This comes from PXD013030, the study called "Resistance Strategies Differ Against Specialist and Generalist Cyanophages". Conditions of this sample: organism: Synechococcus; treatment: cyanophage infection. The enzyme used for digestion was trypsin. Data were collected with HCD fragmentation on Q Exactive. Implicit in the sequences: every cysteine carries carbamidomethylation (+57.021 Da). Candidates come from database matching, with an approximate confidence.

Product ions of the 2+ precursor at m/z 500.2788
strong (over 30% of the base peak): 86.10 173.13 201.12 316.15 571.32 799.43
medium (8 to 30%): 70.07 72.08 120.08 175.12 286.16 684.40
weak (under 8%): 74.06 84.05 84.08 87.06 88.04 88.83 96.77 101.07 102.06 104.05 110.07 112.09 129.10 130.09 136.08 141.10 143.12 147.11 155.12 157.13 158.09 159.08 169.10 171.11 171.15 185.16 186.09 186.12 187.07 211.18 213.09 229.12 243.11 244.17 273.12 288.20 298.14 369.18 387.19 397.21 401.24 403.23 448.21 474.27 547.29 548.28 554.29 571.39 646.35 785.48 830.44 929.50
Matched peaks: 175.12 [y1], 403.23 [y3], 474.27 [y4], 571.32 [y5], 286.16 [y5^2+], 684.40 [y6], 799.43 [y7], 201.12 [b2], 316.15 [b3], 158.09 [y1-NH3], 273.12 [y2-NH3], 554.29 [y5-NH3], 298.14 [b3-H2O], 173.13 [a2], 141.10 [int(PA-CO)], 169.10 [int(PA)], 229.12 [int(LD)], 397.21 [int(DLPA)], 70.07 [imm(P)], 86.10 [imm(L/I)], 88.04 [imm(D)], 112.09 [imm(R-NH3)]
Proposed peptide: SLDLPALDR (prob. 99%)
Calculated mass: 998.5397 Da; Error: +3.4 ppm; Explained intensity: 77%; Bond coverage: 6 of 8; Order not shown by the fragments: S1-L2, L7-D8